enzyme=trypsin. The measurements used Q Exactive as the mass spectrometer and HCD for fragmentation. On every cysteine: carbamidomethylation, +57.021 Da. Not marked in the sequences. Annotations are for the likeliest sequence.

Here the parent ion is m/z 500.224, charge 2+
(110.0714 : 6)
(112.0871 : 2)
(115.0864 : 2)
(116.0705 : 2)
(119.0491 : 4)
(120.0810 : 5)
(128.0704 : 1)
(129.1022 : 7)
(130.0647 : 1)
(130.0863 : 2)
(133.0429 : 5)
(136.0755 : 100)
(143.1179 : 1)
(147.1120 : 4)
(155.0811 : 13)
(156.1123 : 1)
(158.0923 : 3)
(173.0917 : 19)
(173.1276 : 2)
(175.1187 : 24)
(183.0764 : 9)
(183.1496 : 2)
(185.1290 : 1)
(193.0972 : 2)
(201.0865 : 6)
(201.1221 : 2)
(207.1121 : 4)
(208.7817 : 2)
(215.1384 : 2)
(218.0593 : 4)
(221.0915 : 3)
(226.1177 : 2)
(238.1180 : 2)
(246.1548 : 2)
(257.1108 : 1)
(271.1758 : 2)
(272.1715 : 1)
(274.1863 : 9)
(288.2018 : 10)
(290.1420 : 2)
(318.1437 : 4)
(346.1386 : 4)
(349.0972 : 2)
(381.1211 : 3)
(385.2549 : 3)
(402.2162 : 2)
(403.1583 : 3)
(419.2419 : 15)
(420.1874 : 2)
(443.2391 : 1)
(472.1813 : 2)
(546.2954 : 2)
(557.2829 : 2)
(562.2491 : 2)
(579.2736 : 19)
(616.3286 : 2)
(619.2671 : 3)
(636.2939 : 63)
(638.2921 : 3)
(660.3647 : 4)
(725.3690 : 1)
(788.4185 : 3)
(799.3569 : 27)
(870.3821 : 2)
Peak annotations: y1 +R 175.1187, y2 +L 288.2018, y3 +M 419.2419, y4 +C 579.2736, y4(2+) 290.1420, y5 +G 636.2939, y6 +Y 799.3569, b2 +EA 201.0865, y1-17 158.0923, y2-17 271.1758, y3-17 402.2162, y4-17 562.2491, y5-17 619.2671, b2-18 183.0764, b3-18 346.1386, b4-18 403.1583, a2 173.0917, internal-YG-28 193.0972, internal-GC 218.0593, internal-YG 221.0915, internal-GCM 349.0972, internal-YGC 381.1211, immonium R-17 112.0871, immonium C(cam) 133.0429, immonium Y 136.0755
Possible sequences:
1. EAYGCMLR (prob. 99%)
PTMs: only the fixed ones; Theoretical neutral mass: 998.4314 Da; Matched intensity: 75%; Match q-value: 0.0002; Measured neutral mass: 998.433 Da